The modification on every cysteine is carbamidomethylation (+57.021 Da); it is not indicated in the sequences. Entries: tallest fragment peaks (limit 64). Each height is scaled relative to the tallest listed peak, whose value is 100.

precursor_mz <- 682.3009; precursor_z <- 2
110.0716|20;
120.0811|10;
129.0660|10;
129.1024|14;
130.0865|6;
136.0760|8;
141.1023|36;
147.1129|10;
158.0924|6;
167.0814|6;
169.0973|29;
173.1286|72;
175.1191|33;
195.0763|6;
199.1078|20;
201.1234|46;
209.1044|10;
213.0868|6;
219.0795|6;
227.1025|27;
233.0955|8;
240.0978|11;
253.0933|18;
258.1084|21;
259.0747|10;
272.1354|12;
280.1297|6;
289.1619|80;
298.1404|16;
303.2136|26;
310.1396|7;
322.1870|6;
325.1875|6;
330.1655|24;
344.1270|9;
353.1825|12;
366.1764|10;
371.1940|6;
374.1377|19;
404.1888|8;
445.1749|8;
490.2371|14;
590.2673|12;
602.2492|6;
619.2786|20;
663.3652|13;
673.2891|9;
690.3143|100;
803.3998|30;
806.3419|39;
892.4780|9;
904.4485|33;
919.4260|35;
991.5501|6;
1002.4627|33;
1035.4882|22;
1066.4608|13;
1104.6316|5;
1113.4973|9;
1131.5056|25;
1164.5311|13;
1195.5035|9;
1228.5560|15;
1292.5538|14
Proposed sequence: APEM(ox)LDTWDNR
How sure: secure, 99%
Precursor error: -0.1 ppm | Bonds covered: 10 of 10 | Order taken from the database: none
Peak identities: y1 175.1191, y2 289.1619, y3 404.1888, y4 590.2673, y6 806.3419, y7 919.4260, y8 1066.4608, y9 1195.5035, y10 1292.5538, b2 169.0973, b3 298.1404, b4 445.1749, b6 673.2891, y1-NH3 158.0924, y2-NH3 272.1354, y8-CH4SO 1002.4627, y9-CH4SO 1131.5056, y10-CH4SO 1228.5560, b3-H2O 280.1297, a2 141.1023, int. LDT 330.1655, int. PEM(ox) 374.1377, int. PEM(ox)LD 602.2492

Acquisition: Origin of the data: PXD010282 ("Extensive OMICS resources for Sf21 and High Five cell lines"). Species in the dataset: Spodoptera frugiperda and Trichoplusia ni. The sample: strain: Sf21; material: cells; extract: tryptic peptides, high pH reversed-phase prefractionated; method: MaxQuant Andromeda peak list, HCD FTMS. Protein digestion was performed with trypsin. Fragment m/z values are singly charged equivalents where a charge could be assigned, and as recorded otherwise.